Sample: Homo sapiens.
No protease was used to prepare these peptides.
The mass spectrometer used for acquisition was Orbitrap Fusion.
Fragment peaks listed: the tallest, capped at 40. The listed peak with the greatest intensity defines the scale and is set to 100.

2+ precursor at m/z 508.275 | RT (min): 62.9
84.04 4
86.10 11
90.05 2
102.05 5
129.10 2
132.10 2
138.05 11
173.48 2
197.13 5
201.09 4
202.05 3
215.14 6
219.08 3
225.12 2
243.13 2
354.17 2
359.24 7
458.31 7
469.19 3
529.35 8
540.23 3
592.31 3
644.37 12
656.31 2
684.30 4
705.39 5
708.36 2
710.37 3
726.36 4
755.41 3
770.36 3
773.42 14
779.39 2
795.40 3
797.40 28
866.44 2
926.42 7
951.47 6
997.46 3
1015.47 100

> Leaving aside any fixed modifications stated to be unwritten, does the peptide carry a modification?
No, there is none to report.

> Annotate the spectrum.
132.10: y1, 359.24: y3, 458.31: y4, 529.35: y5, 644.37: y6, 773.42: y7, 243.13: b2, 755.41: y7-H2O, 225.12: b2-H2O, 354.17: b3-H2O, 469.19: b4-H2O, 540.23: b5-H2O, 795.40: b7-H2O, 866.44: b8-H2O, 102.05: a1, 215.14: a2, 84.04: imm. E-H2O, 86.10: imm. L/I

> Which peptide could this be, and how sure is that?
ELEDAVRAL
Confidence: confident